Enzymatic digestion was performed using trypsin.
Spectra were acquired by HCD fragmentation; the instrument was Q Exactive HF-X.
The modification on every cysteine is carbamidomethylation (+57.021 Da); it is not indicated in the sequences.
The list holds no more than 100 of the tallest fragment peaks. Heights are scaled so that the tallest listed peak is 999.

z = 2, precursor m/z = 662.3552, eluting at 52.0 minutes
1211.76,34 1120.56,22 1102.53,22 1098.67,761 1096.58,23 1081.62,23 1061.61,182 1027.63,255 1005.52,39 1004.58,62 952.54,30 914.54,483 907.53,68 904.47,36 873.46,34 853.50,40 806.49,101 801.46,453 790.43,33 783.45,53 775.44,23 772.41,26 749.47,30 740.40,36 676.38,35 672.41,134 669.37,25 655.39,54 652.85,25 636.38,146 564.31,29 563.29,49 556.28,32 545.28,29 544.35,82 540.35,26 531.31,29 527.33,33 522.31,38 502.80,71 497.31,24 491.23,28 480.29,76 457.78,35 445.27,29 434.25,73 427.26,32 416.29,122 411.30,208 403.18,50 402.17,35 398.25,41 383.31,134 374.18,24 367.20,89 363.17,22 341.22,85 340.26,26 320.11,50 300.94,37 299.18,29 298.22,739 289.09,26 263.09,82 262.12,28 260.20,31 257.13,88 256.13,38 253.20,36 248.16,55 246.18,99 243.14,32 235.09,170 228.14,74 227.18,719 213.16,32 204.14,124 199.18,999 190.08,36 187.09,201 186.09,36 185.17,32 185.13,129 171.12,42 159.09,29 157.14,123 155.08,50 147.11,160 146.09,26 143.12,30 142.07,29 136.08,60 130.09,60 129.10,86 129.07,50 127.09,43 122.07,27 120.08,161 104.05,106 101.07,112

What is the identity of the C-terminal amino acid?
K (lysine).

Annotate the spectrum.
1061.61 [y11], 235.09 [a2], 147.11 [y1], 636.38 [y6], 204.14 [y2], 104.05 [Imm-M], 806.49 [y8], 367.20 [y3], 129.10 [y1-H2O], 263.09 [b2], 480.29 [y4], 502.80 [y10++], 907.53 [y9], 1004.58 [y10], 130.09 [y1-NH3], 136.08 [Imm-Y], 320.11 [b3], 522.31 [y11-H2O++], 749.47 [y7], 445.27 [y9-H2O++], 531.31 [y11++], 1120.56 [b11]

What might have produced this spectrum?
MMGPTGIGVLYGK, very strong
Apparently also in the isolation window: IIALIEQQGIVK, charge 2, m/z 662.92; its peaks: 227.18 [b2], 246.18 [y2], 298.22 [b3], 411.30 [b4], 416.29 [y4], 544.35 [y5], 672.41 [y6], 801.46 [y7], 914.54 [y8], 1027.63 [y9], 1098.67 [y10], 1211.76 [y11]